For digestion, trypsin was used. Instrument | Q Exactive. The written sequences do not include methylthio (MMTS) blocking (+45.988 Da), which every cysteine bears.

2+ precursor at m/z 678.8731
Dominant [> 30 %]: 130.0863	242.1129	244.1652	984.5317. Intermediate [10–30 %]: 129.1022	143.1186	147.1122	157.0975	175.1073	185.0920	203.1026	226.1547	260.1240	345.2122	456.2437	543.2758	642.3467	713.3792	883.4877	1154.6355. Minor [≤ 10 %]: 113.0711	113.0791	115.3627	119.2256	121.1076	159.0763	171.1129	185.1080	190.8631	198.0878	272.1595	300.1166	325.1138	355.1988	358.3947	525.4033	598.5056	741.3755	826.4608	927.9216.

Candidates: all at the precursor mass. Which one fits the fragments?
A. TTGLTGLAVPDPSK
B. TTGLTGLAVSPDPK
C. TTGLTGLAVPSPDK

Option B: TTGLTGLAVSPDPK. For the b and y ions, the match counts are 10 for A, 12 for B and 10 for C.

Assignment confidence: confident
Annotated peaks: 129.1022: y1-H2O+; 130.0863: y1-NH3+; 143.1186: int(GL-CO); 147.1122: y1+; 159.0763: int(TG); 171.1129: int(GL); 175.1073: a2+; 185.0920: b2-H2O+; 203.1026: b2+; 226.1547: y2-H2O+; 242.1129: b3-H2O+; 244.1652: y2+; 260.1240: b3+; 272.1595: int(TGL); 300.1166: int(SPD); 355.1988: b4-H2O+; 456.2437: y4+; 543.2758: y5+; 642.3467: y6+; 713.3792: y7+; 826.4608: y8+; 883.4877: y9+; 984.5317: y10+; 1154.6355: y12+